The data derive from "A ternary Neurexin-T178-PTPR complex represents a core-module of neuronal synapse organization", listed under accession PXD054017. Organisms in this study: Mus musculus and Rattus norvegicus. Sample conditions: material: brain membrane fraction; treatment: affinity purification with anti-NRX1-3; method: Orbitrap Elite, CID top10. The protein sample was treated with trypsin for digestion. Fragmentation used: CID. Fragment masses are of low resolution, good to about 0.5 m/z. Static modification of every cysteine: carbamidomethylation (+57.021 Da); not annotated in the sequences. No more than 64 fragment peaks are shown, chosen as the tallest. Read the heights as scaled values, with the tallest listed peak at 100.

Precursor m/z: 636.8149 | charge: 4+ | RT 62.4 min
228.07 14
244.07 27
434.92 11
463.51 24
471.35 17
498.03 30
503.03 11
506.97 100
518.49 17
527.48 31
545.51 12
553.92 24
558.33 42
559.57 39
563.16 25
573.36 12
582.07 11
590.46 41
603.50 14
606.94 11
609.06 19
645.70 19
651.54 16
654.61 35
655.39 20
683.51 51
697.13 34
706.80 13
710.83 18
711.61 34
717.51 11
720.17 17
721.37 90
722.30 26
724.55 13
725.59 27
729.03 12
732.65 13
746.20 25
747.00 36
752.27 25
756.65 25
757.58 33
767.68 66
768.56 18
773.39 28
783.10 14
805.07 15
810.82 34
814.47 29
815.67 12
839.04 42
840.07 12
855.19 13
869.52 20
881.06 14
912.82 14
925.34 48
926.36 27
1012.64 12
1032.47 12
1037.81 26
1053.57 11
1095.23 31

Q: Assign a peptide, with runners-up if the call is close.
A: NLDLKGDLYM[+15.9949]AGLAQGM[+15.9949]YSNLPK [99%]

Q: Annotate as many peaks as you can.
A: [(228.07, "b2"), (244.07, "y2"), (471.35, "y4"), (527.48, "y9++"), (558.33, "y5"), (590.46, "b10++"), (654.61, "b12++"), (683.51, "y13++"), (697.13, "y19+++"), (710.83, "b13++"), (721.37, "y6"), (722.30, "y6 isotope"), (746.20, "b14++"), (810.82, "b15++ or y22+++"), (839.04, "b16++"), (869.52, "b8"), (912.82, "b17++"), (925.34, "y8"), (926.36, "y8 isotope"), (1032.47, "b9"), (1037.81, "b19++"), (1053.57, "y9")]

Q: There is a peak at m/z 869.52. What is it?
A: m/z 869.52 represents b8, namely the first 8 residues (NLDLKGDL), charge 1+.

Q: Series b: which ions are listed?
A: b2, b8, b9, b10, b12, b13, b14, b16, b17 and b19.